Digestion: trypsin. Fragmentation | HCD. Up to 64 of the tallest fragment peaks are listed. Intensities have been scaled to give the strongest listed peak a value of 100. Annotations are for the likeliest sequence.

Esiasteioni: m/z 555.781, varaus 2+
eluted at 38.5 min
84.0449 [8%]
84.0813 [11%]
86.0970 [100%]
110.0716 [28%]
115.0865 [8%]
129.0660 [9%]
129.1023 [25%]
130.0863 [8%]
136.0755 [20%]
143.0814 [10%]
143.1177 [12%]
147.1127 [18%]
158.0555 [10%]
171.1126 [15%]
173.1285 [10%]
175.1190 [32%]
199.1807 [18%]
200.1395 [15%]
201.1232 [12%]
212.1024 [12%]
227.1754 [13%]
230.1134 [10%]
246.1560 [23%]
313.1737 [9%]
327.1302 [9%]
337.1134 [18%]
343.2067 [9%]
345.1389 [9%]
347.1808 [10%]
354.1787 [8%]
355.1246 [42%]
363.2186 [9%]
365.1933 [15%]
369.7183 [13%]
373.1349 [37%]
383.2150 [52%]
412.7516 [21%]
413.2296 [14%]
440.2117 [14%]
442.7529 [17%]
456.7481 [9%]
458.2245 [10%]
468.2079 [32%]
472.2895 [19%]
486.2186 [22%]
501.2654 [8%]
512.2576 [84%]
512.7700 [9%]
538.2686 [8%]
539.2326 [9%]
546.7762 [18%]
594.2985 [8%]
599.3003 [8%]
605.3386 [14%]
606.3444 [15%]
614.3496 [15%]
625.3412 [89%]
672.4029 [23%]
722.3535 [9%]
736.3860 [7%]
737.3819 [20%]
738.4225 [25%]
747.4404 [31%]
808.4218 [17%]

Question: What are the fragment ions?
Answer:
175.1190  y1 +R
246.1560  y2 +A
383.2150  y3 +H
512.2576  y4 +E
625.3412  y5 +L
313.1737  y5^2
738.4225  y6 +L
369.7183  y6^2
413.2296  y7^2 +S
456.7481  y8^2 +S
373.1349  b4
486.2186  b5 +L
599.3003  b6 +L
355.1246  b4-H2O
468.2079  b5-H2O
84.0449  a1
345.1389  a4
458.2245  a5
546.7762  precursor-H2O^2
173.1285  int SL-CO
199.1807  int LL-CO
201.1232  int SL
227.1754  int LL
86.0970  L/I immonium
110.0716  H immonium

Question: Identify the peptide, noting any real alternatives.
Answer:
1. (pyro)-QSSSLLEHAR, 99%

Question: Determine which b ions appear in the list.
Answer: b4, b5 and b6.